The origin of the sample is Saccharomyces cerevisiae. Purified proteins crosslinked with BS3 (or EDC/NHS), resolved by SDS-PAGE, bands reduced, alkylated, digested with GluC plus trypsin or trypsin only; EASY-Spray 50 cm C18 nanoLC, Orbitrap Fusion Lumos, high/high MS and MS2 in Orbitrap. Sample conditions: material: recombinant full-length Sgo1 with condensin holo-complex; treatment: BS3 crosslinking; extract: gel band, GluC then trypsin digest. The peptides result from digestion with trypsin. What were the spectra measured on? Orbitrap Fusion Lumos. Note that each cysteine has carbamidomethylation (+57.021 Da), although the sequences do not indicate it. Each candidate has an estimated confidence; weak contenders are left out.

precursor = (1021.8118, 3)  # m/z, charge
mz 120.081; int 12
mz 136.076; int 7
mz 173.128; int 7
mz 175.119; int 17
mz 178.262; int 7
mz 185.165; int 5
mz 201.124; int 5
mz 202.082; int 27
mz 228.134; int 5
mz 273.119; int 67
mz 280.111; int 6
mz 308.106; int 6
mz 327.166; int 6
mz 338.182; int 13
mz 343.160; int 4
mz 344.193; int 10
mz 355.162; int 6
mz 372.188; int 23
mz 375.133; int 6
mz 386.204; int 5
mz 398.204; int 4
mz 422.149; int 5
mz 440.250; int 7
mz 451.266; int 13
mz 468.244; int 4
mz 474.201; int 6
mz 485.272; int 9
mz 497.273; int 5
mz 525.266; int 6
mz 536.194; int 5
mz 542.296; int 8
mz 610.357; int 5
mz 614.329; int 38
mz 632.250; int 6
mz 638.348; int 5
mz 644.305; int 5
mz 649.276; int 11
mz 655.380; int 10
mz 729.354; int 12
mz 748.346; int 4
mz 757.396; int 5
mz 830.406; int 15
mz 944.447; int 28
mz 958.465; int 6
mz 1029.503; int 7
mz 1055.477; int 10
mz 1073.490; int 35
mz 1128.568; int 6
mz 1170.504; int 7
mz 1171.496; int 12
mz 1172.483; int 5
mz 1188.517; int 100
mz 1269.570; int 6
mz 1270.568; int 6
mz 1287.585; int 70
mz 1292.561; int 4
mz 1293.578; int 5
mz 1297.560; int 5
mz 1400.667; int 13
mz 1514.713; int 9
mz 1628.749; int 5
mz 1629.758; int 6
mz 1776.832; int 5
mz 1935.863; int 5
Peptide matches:
#1 SNAVLGLGDMAVCFNNLVDENTDYLYR (99%)
Mods: only the fixed ones
Matched intensity: 86%
Source protein: Condensin complex subunit 1 (YCS4, Q06156)
Species: Saccharomyces cerevisiae
Neutral mass: 3062.414 Da
Residues the ladder does not order: S1-N2, G8-M10, C13-F14
Peaks accounted for: 120.081 = Imm-F | 136.076 = Imm-Y | 175.119 = y1 | 202.082 = b2 | 228.134 = int NL | 273.119 = b3 | 280.111 = int CF-CO | 308.106 = int CF | 338.182 = y2 | 343.160 = int GLGD | 344.193 = a4 | 355.162 = b4-NH3 | 372.188 = b4 | 375.133 = int GDMA | 422.149 = int CFN | 451.266 = y3 | 468.244 = b5-NH3 | 485.272 = b5 | 525.266 = b6-NH3 | 536.194 = int CFNN | 542.296 = b6 | 614.329 = y4 | 638.348 = b7-NH3 | 655.380 = b7 | 729.354 = y5 | 830.406 = y6 | 944.447 = y7 | 958.465 = b10 | 1029.503 = b11 | 1055.477 = y8-H2O | 1073.490 = y8 | 1128.568 = b12 | 1170.504 = y9-H2O | 1171.496 = y9-NH3 | 1188.517 = y9 | 1269.570 = y10-H2O | 1270.568 = y10-H2O iso1 | 1287.585 = y10 | 1400.667 = y11 | 1514.713 = y12 | 1628.749 = y13 | 1629.758 = y13 iso1 | 1776.832 = b17 | 1935.863 = y15